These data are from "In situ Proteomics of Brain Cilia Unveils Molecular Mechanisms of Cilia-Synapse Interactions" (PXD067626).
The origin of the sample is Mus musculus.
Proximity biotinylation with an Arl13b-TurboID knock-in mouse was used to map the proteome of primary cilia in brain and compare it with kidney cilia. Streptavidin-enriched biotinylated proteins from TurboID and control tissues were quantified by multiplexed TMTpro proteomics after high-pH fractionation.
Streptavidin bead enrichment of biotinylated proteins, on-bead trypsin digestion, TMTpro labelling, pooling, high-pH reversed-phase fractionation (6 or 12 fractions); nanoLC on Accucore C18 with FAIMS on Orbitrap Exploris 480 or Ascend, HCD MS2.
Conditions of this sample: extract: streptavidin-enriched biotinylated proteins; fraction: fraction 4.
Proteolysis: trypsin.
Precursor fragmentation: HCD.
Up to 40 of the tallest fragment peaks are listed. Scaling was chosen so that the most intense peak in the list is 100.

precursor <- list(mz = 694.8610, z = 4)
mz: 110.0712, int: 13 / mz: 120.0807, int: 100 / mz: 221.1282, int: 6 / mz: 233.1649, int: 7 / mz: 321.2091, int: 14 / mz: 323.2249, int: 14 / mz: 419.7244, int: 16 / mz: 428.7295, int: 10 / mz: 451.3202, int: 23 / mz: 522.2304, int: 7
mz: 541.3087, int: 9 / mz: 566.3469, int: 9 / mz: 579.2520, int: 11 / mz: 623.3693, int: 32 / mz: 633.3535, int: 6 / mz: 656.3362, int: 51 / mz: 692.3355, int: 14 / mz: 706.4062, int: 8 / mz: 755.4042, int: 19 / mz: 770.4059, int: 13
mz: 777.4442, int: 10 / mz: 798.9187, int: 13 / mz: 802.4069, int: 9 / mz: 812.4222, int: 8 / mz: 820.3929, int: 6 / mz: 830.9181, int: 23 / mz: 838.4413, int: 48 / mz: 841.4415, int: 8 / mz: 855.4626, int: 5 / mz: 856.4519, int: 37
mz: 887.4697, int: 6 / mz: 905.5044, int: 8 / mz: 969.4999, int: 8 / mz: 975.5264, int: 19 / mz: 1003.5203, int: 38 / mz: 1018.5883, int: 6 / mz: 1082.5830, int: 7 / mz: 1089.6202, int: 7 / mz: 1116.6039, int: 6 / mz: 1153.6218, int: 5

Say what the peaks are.
451.3202: y(1)+; 566.3469: y(2)+; 623.3693: y(3)+; 770.4059: y(4)+; 841.4415: y(5)+; 969.4999: y(6)+; 1082.5830: y(7)+; 1153.6218: y(8)+; 802.4069: y(12)++; 830.9181: y(13)++; 541.3087: b(5)+; 656.3362: b(6)+; 755.4042: b(7)+; 856.4519: b(8)+; 428.7295: b(8)++; 1003.5203: b(9)+; 1116.6039: b(10)+; 706.4062: y(4)-CH4SO+; 777.4442: y(5)-CH4SO+; 905.5044: y(6)-CH4SO+; 1018.5883: y(7)-CH4SO+; 1089.6202: y(8)-CH4SO+; 798.9187: y(13)-CH4SO++; 838.4413: b(8)-H2O+; 419.7244: b(8)-H2O++; 975.5264: a(9)+; 522.2304: internal PDTHA; 110.0712: immonium H; 120.0807: immonium F

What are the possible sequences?
RLAAEDVTFIGPDTHAIQAM(+15.99)GDK(+304.21) (almost certain, 99%)

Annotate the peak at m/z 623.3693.
m/z 623.3693 is y(3)+: the last 3 residues (GDK), charge 1+.

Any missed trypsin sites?
1, after R1.

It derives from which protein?
Propionyl-CoA carboxylase alpha chain, mitochondrial (Pcca, Q91ZA3), residues 151 to 173.

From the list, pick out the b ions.
b5, b6, b7, b8, b9 and b10.